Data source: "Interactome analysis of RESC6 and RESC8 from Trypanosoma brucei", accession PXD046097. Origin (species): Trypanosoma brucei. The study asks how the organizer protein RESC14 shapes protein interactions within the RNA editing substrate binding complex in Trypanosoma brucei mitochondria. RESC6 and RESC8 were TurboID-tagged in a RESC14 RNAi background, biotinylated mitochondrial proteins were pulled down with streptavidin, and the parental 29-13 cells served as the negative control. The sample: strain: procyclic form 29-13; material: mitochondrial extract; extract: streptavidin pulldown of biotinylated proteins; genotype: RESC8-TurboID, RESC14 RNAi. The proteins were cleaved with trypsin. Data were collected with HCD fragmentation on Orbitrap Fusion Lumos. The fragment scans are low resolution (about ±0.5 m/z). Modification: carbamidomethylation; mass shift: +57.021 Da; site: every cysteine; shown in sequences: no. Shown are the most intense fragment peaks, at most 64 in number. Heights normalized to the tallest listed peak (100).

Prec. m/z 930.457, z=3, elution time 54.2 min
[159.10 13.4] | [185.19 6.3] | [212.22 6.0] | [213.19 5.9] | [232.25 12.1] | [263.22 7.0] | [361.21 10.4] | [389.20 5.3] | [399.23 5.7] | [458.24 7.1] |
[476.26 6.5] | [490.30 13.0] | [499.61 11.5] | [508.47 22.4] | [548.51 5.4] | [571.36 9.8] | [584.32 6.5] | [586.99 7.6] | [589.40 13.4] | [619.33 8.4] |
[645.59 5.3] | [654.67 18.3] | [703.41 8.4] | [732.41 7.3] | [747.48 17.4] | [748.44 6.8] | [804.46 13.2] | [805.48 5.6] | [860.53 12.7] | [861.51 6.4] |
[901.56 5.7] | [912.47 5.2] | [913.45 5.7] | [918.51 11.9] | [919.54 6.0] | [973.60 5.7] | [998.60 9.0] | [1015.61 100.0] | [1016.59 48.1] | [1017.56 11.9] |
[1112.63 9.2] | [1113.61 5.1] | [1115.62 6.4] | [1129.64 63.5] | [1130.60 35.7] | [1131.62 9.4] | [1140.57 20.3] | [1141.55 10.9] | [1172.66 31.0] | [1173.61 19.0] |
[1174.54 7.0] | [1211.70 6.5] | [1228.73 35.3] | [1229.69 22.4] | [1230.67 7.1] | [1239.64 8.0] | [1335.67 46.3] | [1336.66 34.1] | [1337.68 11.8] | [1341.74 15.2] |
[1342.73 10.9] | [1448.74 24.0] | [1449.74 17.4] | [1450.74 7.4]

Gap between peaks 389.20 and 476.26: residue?
The match is serine (S): gap 87.06, residue mass 87.03.

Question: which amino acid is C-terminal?
Arginine, i.e. R.

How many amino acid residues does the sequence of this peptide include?
25 residues.

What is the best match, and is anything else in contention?
SDWSLKPDADGYIIVNPNTNVEEGR
Probability correct: 99%

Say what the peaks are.
159.10 = immonium W | 185.19 = b2-H2O | 232.25 = y2 | 361.21 = y3 or a3 | 389.20 = b3 | 458.24 = b4-H2O | 476.26 = b4 | 490.30 = y4 | 508.47 = y9^2 | 571.36 = b5-H2O or y5-H2O | 586.99 = b11^2 | 589.40 = y5 or b5 | 703.41 = y6 | 804.46 = y7 | 805.48 = y7+i | 912.47 = b8-NH3 | 918.51 = y8 | 919.54 = y8+i | 998.60 = y9-NH3 | 1015.61 = y9 | 1016.59 = y9+i | 1112.63 = y10-NH3 | 1113.61 = y10-NH3+i | 1115.62 = b10 | 1129.64 = y10 | 1130.60 = y10+i | 1172.66 = b11 | 1173.61 = b11+i | 1211.70 = y11-NH3 | 1228.73 = y11 | 1229.69 = y11+i | 1335.67 = b12 | 1336.66 = b12+i | 1341.74 = y12 | 1342.73 = y12+i | 1448.74 = b13 | 1449.74 = b13+i